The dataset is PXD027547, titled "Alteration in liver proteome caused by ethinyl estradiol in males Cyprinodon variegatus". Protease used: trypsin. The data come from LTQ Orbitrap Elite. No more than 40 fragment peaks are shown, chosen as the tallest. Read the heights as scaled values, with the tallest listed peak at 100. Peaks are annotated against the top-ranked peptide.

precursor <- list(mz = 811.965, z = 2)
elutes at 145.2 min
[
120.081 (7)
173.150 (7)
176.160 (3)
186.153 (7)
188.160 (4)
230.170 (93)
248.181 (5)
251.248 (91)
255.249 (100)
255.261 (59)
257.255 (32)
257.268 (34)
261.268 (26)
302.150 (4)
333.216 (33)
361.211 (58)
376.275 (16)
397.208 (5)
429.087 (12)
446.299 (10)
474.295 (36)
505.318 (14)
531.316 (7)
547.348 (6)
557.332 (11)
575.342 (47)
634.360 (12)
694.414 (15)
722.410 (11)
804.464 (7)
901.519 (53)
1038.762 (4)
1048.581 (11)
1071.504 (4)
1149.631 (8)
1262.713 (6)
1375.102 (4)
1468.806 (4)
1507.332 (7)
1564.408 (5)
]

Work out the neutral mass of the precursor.
1621.915 Da [(m/z − 1.00728) × 2].

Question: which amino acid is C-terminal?
Lysine, K.

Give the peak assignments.
whole tag = 230.170, b1+ = 361.211, y6+ = 901.519, b3+ = 575.342, b2+ = 474.295, a1+ = 333.216, y1+ = 376.275, a4+ = 694.414, y2+ = 505.318, y3+ = 634.360, y7+ = 1048.581, b4+ = 722.410, b3-H2O+ = 557.332, a2+ = 446.299, y8+ = 1149.631, immonium F = 120.081, y5+ = 804.464, a3+ = 547.348, y9+ = 1262.713, int. PGLE = 397.208, int. FPG = 302.150

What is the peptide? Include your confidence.
[TMT6plex]-MITFPGLEEK[TMT6plex] (secure)